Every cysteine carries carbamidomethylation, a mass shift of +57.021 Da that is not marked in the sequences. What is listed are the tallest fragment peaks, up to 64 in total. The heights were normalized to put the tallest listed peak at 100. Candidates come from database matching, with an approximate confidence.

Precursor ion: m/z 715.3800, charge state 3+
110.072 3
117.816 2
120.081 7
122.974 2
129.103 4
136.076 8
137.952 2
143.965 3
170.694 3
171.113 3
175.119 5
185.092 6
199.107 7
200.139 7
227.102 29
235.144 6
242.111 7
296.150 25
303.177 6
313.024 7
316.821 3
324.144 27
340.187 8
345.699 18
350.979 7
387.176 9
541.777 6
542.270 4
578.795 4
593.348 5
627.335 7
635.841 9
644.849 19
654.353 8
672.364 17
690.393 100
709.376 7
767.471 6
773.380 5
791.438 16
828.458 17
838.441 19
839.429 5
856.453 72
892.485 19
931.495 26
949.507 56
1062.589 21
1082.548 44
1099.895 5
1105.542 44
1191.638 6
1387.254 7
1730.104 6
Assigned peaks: 690.393 y6 | 856.453 b8 | 949.507 y9 | 1082.548 b10 | 227.102 internal PE | 931.495 y9-H2O | 1062.589 y10 | 892.485 y8 | 644.849 y12 2+ | 838.441 b8-H2O | 345.699 y6 2+ | 828.458 a8 | 672.364 b6 | 791.438 y7 | 635.841 y12-H2O 2+ | 340.187 internal PEL | 654.353 b6-H2O | 709.376 precursor-H2O 3+ | 199.107 internal TP | 120.081 imm(F) | 185.092 internal SP | 1191.638 y11 | 541.777 b10 2+ | 593.348 y5 | 839.429 b8-NH3 | 175.119 y1 | 171.113 internal LG
Sequence: [Acetyl]-LSRVSSPSPELGTTPASIFR
Posterior probability: 0.99
Mods: acetylation on the N-terminus
Monoisotopic mass: 2143.1273 Da
Explained intensity: 72%
Measured neutral mass: 2143.118 Da
Order not shown by the fragments: L1-S6, P7-S8, A16-F19

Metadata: This one is from Homo sapiens. Digestion: trypsin. MS/MS fragmentation: HCD.